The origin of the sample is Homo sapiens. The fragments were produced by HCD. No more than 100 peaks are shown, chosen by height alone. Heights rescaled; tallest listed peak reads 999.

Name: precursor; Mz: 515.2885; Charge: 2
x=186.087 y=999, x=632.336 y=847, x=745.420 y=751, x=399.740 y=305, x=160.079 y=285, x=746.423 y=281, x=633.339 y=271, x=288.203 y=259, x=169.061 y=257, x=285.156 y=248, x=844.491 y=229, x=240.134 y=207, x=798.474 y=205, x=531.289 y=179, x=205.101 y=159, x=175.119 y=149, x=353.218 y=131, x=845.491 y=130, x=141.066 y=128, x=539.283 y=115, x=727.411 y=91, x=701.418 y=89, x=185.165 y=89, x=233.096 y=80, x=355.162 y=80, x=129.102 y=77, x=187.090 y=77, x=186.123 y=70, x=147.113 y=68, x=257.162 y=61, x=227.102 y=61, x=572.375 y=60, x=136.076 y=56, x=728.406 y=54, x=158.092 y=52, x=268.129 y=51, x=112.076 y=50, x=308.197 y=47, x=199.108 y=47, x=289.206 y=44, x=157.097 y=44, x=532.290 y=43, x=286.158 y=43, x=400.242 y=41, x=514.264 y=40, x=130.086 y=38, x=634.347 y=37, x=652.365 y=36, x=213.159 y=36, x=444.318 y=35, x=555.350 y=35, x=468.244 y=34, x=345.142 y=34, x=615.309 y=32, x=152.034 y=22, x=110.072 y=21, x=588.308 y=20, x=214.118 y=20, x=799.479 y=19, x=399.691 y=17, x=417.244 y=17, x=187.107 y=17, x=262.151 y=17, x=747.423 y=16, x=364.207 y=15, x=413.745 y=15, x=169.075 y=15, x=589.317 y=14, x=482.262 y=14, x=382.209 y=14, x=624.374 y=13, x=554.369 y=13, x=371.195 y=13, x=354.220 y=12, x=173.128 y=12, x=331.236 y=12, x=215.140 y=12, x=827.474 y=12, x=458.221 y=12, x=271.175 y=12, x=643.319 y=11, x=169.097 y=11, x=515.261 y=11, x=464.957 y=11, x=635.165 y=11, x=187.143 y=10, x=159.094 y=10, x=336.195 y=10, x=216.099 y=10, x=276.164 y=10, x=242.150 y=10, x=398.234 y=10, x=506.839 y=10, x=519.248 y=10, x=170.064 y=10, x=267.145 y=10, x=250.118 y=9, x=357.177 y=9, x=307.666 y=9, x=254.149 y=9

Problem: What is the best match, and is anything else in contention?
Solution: ANVLTNELR (99%)

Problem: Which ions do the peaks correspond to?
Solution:
* 175.119 = y1
* 288.203 = y2
* 417.244 = y3
* 531.289 = y4
* 632.336 = y5
* 745.420 = y6
* 844.491 = y7
* 186.087 = b2
* 285.156 = b3
* 271.175 = y2-NH3
* 615.309 = y5-NH3
* 307.666 = y5-H2O^2
* 727.411 = y6-H2O
* 364.207 = y6-H2O^2
* 413.745 = y7-H2O^2
* 169.061 = b2-NH3
* 267.145 = b3-H2O
* 268.129 = b3-NH3
* 482.262 = b5-NH3
* 158.092 = a2
* 257.162 = a3
* 185.165 = int(VL-CO)
* 186.123 = int(NV-CO)
* 187.143 = int(LT-CO)
* 213.159 = int(VL)
* 214.118 = int(NV)
* 215.140 = int(LT)
* 216.099 = int(TN)
* 345.142 = int(TNE)
* 357.177 = int(NEL)
* 458.221 = int(LTNE)
* 159.094 = a2 M+1
* 170.064 = b2-NH3 M+1
* 187.090 = b2 M+1
* 286.158 = b3 M+1
* 289.206 = y2 M+1
* 532.290 = y4 M+1
* 633.339 = y5 M+1
* 634.347 = y5 M+2
* 746.423 = y6 M+1
* 747.423 = y6 M+2
* 845.491 = y7 M+1

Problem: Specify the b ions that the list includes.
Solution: b2 and b3.